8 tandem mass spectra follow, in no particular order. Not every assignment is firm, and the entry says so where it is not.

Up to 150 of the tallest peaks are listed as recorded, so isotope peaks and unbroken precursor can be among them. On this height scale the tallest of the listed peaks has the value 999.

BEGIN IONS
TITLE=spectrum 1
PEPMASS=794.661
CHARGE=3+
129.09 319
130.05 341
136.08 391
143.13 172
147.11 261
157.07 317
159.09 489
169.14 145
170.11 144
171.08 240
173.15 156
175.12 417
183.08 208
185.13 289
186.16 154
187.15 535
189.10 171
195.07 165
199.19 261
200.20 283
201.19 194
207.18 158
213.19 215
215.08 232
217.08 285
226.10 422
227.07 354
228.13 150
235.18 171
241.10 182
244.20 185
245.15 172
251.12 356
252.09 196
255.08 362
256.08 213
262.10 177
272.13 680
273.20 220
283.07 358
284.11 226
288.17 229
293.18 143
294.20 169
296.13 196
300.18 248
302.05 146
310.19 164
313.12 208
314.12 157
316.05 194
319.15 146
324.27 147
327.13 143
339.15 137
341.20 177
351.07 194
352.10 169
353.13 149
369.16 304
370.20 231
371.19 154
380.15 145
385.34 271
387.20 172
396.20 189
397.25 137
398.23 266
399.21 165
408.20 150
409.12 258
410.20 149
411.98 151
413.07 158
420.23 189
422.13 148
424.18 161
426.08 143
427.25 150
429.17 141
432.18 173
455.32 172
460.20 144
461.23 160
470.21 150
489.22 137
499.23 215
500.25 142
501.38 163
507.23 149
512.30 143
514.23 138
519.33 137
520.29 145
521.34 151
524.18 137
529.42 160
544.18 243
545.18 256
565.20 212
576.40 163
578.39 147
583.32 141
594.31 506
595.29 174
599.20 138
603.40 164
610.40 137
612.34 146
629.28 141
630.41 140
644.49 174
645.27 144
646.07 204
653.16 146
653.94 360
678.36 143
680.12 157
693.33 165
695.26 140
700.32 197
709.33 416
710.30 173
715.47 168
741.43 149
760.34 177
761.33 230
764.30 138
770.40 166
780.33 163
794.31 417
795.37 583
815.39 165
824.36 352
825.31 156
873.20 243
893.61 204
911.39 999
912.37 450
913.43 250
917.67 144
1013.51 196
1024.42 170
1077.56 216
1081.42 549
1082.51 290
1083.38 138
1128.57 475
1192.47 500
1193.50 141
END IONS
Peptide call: DTTSFEDIS[Phospho]PQGISDDSSTGSR (more likely than not); alternatively DTTS[Phospho]FEDISPQGISDDSSTGSR (less likely); alternatively DTT[Phospho]SFEDISPQGISDDSSTGSR (less likely)
Positional isomers that this scan does not fully resolve.
Peaks accounted for for the first candidate:
157.07,y1-H2O
175.12,y1
189.10,a2
217.08,b2
244.20,y2-H2O
262.10,y2
300.18,b3-H2O
319.15,y3
387.20,b4-H2O
420.23,y4
489.22,y5-H2O
507.23,y5
594.31,y6
595.29,y6 13C
653.94,y13++
709.33,y7
710.30,y7 13C
824.36,y8
825.31,y8 13C
911.39,y9
912.37,y9 13C
1024.42,y10
1081.42,y11
1082.51,y11 13C

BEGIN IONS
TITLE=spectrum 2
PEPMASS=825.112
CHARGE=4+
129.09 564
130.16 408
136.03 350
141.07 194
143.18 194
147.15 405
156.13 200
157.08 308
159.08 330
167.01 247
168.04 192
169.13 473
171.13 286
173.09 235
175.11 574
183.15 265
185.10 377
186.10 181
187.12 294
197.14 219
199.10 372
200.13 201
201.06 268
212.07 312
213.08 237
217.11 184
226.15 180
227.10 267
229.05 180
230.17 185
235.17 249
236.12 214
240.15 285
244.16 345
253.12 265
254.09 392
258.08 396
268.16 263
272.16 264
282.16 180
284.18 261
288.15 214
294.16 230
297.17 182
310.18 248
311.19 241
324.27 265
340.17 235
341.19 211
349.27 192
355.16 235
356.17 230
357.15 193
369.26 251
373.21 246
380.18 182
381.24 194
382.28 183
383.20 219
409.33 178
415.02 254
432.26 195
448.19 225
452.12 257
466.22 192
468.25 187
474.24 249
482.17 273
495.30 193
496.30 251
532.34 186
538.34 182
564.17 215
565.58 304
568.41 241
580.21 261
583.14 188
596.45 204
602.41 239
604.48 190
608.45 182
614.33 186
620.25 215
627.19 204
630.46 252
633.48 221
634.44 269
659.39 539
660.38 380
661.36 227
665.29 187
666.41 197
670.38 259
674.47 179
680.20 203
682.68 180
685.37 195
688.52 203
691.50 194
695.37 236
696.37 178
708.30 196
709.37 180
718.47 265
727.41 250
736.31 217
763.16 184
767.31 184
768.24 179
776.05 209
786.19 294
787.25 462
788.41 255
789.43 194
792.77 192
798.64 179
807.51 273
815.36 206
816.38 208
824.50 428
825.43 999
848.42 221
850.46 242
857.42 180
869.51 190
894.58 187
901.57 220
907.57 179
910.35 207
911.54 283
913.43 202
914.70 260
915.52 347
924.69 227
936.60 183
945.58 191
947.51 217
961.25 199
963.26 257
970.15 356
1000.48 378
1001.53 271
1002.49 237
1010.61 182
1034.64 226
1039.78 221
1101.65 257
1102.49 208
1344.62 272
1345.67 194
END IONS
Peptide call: no peptide assigned

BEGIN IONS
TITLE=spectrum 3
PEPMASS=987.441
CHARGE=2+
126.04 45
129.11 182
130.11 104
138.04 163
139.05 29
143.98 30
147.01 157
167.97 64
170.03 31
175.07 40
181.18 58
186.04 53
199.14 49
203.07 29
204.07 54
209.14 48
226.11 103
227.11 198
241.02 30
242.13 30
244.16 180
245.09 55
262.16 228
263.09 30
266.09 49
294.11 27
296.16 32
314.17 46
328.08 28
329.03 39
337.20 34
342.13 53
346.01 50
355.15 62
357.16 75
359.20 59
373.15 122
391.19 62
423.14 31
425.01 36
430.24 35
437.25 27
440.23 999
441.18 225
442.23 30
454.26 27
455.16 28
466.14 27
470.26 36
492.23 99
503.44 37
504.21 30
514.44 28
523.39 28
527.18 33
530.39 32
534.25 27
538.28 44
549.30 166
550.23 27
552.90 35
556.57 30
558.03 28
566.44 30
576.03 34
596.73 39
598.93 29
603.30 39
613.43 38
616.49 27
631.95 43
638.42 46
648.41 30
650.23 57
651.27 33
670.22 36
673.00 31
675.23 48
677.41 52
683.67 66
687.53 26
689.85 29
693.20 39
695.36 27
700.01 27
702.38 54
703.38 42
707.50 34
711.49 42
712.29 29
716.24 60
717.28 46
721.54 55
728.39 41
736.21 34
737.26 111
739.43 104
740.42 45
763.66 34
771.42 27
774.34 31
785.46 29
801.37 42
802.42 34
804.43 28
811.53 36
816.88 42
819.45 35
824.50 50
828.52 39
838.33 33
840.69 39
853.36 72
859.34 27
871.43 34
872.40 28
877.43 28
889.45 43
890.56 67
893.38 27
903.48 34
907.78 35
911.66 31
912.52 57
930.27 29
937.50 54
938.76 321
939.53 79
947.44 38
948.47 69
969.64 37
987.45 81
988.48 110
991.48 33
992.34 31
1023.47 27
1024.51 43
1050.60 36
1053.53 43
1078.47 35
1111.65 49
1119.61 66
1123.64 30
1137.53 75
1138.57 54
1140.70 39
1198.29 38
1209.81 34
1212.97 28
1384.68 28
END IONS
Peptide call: SRLT[Phospho]PTTPESSSTGTEDK (highly likely)
Peaks accounted for:
129.11,y1-H2O
147.01,y1
226.11,b2-H2O
227.11,b2-NH3
244.16,b2
262.16,y2
357.16,b3
373.15,y3-H2O
391.19,y3
440.23,b4-H3PO4
441.18,b4-H3PO4 13C
492.23,y4
538.28,b4
549.30,y5
550.23,y5 13C
638.42,b6-H3PO4
650.23,y6
737.26,y7
739.43,b7-H3PO4
740.42,b7-H3PO4 13C
819.45,b7-H2O
893.38,y9-H2O
938.76,parent-H3PO4++
1137.53,y11
1138.57,y11 13C
1384.68,b14-H3PO4

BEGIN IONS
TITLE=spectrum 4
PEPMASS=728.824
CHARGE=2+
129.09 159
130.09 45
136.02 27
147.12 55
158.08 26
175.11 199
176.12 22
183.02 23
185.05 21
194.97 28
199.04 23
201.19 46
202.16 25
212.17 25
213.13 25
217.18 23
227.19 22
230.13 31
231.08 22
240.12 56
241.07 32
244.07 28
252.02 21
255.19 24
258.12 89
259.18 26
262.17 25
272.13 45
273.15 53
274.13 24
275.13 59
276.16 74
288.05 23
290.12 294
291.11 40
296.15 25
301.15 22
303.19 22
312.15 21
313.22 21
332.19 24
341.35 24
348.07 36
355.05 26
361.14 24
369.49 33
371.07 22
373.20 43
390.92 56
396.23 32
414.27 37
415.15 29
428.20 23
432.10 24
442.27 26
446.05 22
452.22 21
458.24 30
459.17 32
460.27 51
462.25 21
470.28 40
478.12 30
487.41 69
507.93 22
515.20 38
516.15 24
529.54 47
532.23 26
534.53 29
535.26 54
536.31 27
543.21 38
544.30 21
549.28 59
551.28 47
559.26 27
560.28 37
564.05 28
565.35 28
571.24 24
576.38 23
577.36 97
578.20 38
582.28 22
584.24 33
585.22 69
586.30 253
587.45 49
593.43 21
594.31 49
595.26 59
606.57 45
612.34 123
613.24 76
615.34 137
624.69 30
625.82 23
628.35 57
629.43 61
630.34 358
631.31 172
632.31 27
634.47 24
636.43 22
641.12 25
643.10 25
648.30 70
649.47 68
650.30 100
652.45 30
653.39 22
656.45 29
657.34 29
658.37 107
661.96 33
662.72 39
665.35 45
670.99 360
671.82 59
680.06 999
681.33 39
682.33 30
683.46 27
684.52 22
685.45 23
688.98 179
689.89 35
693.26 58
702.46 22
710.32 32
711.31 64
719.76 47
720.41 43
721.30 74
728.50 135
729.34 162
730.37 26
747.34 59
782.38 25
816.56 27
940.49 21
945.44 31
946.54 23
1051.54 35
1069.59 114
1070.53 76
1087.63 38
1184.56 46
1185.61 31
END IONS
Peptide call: EKRES[Phospho]VVSGDDR (almost certain)
Peaks accounted for:
175.11,y1
230.13,a2
240.12,b2-H2O
258.12,b2
290.12,y2
396.23,b3-H2O
414.27,b3
462.25,y4
543.21,b4
549.28,y5
612.34,b5-H3PO4
615.34,y11-H3PO4++
630.34,y6-H2O
631.31,y6-H2O 13C
648.30,y6
680.06,parent-H3PO4++
693.26,b5-NH3
710.32,b5
711.31,b6-H3PO4
747.34,y7
945.44,y9-H3PO4
946.54,y9-H3PO4 13C
1069.59,b10-H3PO4
1070.53,b10-H3PO4 13C
1184.56,b11-H3PO4
1185.61,b11-H3PO4 13C

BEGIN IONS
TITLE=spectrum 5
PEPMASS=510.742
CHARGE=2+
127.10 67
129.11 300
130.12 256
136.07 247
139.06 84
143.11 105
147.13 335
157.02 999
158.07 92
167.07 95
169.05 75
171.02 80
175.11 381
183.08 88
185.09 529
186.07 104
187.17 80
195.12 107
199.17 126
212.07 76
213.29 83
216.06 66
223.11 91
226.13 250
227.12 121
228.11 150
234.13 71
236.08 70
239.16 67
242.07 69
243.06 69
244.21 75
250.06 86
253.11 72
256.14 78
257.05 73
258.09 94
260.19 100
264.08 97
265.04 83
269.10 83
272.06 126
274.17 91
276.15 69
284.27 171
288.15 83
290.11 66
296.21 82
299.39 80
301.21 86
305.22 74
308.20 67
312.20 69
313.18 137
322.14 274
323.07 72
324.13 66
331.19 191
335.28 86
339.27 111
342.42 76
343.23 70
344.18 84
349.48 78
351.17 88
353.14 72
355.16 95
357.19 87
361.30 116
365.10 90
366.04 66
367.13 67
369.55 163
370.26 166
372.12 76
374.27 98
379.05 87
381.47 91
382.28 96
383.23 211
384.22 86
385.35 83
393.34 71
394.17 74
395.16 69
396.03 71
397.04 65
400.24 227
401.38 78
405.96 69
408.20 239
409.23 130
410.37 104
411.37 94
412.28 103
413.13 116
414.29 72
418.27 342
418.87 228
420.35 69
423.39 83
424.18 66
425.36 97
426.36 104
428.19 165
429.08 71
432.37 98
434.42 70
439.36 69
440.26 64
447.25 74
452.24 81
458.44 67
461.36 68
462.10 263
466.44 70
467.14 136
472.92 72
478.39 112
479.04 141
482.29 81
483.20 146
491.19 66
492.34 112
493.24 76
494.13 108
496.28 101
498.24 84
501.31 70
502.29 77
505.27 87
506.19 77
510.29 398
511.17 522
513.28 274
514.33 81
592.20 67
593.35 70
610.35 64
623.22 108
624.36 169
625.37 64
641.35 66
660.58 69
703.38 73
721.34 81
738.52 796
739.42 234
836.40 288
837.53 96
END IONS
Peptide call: SPPQIS[Phospho]PSK (more likely than not); alternatively SPPQISPS[Phospho]K (less likely)
Positional isomers that this scan does not fully resolve.
Peaks accounted for for the first candidate:
129.11,y1-H2O
147.13,y1
157.02,a2
167.07,b2-H2O
185.09,b2
234.13,y2
264.08,b3-H2O
313.18,y3-H2O
331.19,y3
400.24,y4-H3PO4
401.38,y4-H3PO4 13C
418.27,y8-H3PO4++
498.24,y4
505.27,b5-H2O
513.28,y5-H3PO4
514.33,y5-H3PO4 13C
593.35,y5-H2O
641.35,y6-H3PO4
721.34,y6-H2O
738.52,y7-H3PO4
836.40,y7
837.53,y7 13C

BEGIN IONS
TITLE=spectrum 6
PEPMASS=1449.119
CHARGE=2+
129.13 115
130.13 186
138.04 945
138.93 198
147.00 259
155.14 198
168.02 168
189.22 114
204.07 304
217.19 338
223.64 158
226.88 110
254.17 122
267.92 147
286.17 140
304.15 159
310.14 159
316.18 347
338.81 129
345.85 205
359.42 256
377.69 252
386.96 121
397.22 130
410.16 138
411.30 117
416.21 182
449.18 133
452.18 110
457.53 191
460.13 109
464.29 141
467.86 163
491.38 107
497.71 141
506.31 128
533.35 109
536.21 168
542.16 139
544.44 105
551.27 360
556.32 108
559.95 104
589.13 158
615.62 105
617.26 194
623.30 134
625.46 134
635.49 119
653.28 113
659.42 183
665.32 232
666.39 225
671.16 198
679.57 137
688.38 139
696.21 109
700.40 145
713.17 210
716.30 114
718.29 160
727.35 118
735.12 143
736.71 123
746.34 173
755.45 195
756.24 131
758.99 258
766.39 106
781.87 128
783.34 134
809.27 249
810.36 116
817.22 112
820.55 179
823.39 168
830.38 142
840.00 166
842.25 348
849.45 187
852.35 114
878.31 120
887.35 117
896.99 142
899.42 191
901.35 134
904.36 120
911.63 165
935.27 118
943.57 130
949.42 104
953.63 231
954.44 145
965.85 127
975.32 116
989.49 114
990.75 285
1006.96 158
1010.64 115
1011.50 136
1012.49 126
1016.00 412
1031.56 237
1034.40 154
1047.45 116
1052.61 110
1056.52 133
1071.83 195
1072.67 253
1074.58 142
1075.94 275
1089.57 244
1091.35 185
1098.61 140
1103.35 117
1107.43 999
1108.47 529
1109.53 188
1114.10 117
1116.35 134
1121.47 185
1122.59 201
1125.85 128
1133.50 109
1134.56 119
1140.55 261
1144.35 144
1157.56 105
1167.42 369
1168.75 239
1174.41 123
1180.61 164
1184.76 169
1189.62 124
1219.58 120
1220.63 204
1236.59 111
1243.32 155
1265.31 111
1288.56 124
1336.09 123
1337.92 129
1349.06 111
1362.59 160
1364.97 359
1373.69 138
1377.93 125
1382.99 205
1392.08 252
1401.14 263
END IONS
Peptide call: SEVVEDEGPRS[Phospho]PVAEEPGGSGSNSSETK (highly likely); alternatively S[Phospho]EVVEDEGPRSPVAEEPGGSGSNSSETK (less likely)
Positional isomers that this scan does not fully resolve.
Peaks accounted for for the first candidate:
129.13,y1-H2O
147.00,y1
189.22,a2
217.19,b2
316.18,b3
397.22,b4-H2O
464.29,y4
544.44,b5
551.27,y5
659.42,b6
665.32,y6
809.27,y8
810.36,y8 13C
1098.61,b10
1107.43,y12
1108.47,y12 13C
1167.42,b11-H3PO4
1236.59,y13
1265.31,b11
1362.59,b12

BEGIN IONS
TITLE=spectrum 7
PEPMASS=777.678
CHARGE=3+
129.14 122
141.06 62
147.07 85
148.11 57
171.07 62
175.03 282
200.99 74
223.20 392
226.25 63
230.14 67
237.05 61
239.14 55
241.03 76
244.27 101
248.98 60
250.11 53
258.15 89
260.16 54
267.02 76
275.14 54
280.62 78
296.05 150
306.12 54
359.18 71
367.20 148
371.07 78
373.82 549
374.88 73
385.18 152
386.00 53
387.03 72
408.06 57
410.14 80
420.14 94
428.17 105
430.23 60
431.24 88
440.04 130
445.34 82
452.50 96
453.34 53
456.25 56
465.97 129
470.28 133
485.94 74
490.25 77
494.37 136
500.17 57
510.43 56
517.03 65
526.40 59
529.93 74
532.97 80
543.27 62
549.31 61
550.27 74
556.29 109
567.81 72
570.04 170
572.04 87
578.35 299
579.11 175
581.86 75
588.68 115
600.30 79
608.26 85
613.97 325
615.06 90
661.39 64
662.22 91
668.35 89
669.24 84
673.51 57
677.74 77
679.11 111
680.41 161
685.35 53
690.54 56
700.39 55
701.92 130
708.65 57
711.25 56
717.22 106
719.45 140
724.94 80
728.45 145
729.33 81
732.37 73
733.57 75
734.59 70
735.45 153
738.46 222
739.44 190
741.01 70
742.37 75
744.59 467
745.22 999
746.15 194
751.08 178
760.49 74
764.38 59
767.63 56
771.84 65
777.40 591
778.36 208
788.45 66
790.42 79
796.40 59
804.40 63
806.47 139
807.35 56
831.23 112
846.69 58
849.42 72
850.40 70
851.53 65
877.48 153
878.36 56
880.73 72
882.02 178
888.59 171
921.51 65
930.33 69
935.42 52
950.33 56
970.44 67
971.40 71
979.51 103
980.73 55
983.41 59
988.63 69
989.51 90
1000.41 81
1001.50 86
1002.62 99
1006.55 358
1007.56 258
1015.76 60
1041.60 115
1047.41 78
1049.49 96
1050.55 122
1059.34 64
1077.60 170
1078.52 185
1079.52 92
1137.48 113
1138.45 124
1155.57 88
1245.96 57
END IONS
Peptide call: no confident match

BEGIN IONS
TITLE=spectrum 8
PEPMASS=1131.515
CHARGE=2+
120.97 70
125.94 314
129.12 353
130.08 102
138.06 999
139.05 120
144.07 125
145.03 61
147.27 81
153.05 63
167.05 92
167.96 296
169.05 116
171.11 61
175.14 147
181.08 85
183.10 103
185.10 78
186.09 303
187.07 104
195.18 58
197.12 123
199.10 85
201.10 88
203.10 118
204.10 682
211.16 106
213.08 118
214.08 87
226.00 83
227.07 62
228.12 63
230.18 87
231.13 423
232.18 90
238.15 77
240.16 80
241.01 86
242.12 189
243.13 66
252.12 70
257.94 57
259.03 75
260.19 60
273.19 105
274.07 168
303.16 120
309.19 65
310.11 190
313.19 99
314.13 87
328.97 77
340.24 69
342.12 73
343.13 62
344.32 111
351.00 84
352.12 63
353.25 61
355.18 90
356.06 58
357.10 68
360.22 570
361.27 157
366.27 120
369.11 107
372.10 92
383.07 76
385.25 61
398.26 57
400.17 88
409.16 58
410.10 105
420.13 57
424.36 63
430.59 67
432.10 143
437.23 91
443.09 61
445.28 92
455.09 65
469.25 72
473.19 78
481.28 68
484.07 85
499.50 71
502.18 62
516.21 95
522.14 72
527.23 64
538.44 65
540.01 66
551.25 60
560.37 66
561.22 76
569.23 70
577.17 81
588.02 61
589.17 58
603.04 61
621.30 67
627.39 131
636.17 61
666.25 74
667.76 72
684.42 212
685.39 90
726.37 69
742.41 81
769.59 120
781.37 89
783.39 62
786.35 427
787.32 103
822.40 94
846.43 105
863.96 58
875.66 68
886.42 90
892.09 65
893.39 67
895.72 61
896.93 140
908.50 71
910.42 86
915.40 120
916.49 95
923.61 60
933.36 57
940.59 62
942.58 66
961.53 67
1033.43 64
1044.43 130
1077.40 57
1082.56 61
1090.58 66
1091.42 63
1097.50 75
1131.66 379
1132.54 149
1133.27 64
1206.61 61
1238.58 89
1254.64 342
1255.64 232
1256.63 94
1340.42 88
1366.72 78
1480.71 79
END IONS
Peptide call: TEEIKT[Phospho]PEPLEEGPAEEAGR (almost certain)
Peaks accounted for:
175.14,y1
203.10,a2
213.08,b2-H2O
231.13,b2
232.18,y2
303.16,y3
342.12,b3-H2O
360.22,b3
361.27,b3 13C
432.10,y4
445.28,a4
473.19,b4
561.22,y5
684.42,b6-H3PO4
685.39,b6-H3PO4 13C
781.37,b7-H3PO4
786.35,y8
787.32,y8 13C
846.43,y16-H3PO4++
910.42,b8-H3PO4
915.40,y9
1044.43,y10
1254.64,y12
1255.64,y12 13C
1366.72,y13-NH3
1480.71,y14

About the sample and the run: This sample is of Mus musculus origin. Spectrometer: Orbitrap Fusion Lumos. Fragment m/z values are accurate only to about 0.5.